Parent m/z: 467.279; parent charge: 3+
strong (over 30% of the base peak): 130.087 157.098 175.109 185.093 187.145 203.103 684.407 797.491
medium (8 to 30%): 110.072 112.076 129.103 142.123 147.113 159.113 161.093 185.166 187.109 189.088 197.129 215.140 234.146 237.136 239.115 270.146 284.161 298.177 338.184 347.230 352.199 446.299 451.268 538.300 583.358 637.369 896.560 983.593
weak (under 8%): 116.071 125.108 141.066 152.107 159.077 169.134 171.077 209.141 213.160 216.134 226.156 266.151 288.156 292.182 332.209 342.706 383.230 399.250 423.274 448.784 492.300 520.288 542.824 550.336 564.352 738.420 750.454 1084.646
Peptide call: TTLTSVITHVLSK, high
Modified residues: none | Molecular formula: C62H110N16O20 | Matched intensity: 73% | Precursor neutral mass: 1398.815 Da | Order not shown by the fragments: none
Assignments: y1-NH3 = 130.087 | a2 = 175.109 | b2 = 203.103 | y6 = 684.407 | y7 = 797.491 | b2-H2O = 185.093 | int. VITH = 451.268 | y4-NH3++ = 215.140 | y2 = 234.146 | int. SV-CO = 159.113 | int. THV = 338.184 | int. TSV-H2O = 270.146 | y1-H2O = 129.103 | y5 = 583.358 | Imm-H = 110.072 | y1 = 147.113 | y3 = 347.230 | y4 = 446.299 | int. TS = 189.088 | int. TH = 239.115 | y9 = 983.593 | int. TS-CO = 161.093 | int. ITH = 352.199 | int. SV = 187.109 | b3-H2O = 298.177 | y8 = 896.560 | int. HV = 237.136 | int. VI-CO = 185.166 | y7++ = 399.250 | int. TS-H2O = 171.077 | int. TSV = 288.156 | y8++ = 448.784 | y2-H2O = 216.134 | y9++ = 492.300 | y5++ = 292.182 | y10 = 1084.646 | y10++ = 542.824 | y6++ = 342.706 | int. HV-CO = 209.141 | int. VI = 213.160

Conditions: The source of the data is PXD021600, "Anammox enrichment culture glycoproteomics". The study's record names Candidatus Kuenenia stuttgartensis and Candidatus Brocadia sapporoensis. Sample details: material: enrichment culture biomass. Protease used: trypsin. How were the spectra acquired? On Q Exactive, using HCD.